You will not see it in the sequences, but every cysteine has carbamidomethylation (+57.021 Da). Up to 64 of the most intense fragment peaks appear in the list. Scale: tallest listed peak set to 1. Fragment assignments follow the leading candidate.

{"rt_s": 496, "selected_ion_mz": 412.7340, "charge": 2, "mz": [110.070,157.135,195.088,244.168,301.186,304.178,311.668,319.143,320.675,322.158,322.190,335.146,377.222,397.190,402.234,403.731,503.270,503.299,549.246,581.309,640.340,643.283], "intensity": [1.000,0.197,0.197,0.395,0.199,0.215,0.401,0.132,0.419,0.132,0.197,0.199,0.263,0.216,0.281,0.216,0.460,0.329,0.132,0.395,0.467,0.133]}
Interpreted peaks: [(244.168, "y2 +PK"), (301.186, "y3 +G"), (402.234, "y4 +T"), (503.270, "y5 +T"), (640.340, "y6 +H"), (320.675, "y6++"), (377.222, "y7++ +L"), (322.190, "b3 +ALH"), (581.309, "b6 +TTG"), (311.668, "y6-H2O++"), (304.178, "b3-H2O"), (157.135, "a2"), (403.731, "precursor-H2O++"), (397.190, "int. HTTG"), (110.070, "imm H")]
Candidates:
1) ALHTTGPK (prob. 0.99)
Chemical formula: C36H61N11O11
Precursor error: -2.1 ppm
Explained intensity: 81%
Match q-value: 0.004
Order not shown by the fragments: P7-K8

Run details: Recorded for this sample: organism: Mycobacterium bovis BCG; medium: Sauton medium; extract: SDS-PAGE gel band, in-gel trypsin digest. The proteins were cleaved with trypsin. Data acquired on TripleTOF 5600.